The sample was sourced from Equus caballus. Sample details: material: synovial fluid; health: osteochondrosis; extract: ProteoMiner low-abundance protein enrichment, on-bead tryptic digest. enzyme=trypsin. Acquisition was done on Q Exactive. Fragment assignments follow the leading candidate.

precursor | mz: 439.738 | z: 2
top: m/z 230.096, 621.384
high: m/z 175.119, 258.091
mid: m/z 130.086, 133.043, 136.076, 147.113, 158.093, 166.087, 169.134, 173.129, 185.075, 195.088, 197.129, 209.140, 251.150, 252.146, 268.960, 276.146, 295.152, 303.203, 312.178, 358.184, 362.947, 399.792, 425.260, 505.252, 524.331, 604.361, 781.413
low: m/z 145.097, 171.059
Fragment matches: immonium C(cam) at 133.043; y1-NH3 at 158.093; PV-CO internal at 169.134; y1 at 175.119; PV internal at 197.129; a2 at 230.096; IH internal at 251.150; b2 at 258.091; y2-NH3 at 295.152; y2 at 312.178; y3 at 425.260; y4 at 524.331; y5-NH3 at 604.361; y5 at 621.384; y6 at 781.413
ID: PC(+57.02)PVIHR (near certain)
Chemical formula: C38H63N13O9S
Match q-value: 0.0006
Neutral mass: 877.461 Da
Termini: one end was not made by the enzyme